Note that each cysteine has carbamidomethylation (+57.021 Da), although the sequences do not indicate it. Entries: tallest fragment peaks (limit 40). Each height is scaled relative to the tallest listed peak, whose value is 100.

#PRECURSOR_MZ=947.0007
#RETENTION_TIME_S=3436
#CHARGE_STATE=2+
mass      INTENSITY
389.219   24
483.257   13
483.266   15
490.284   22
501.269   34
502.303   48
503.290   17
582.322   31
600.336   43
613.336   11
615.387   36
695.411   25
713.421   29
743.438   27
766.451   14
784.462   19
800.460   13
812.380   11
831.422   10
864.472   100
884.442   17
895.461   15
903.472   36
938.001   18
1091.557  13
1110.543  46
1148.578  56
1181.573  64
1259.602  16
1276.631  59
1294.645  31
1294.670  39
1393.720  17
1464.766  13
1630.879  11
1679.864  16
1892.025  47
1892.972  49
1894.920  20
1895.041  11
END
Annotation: 490.284 y(4); 903.472 y(8); 1091.557 y(10) +ST; 1148.578 y(11) +G; 389.219 b(3) +FIQ; 502.303 b(4) +L; 615.387 b(5) +I; 1259.602 y(12)-H2O; 938.001 parent-NH3(2+)
Interpretation: FIQLIQ[Deamidated]GSTGNEITIEK at M+1
Chance of being right: 75%
Also possible: FIQ[Deamidated]LIQGSTGNEITIEK at M+1 - 10%
Observed mass: 1891.987 Da (M+1 peak)

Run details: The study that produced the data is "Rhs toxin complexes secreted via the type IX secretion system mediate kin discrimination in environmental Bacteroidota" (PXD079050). Sampled organism(s): Chryseobacterium nematophagum. Digestion enzyme: trypsin. For these measurements the instrument was timsTOF HT.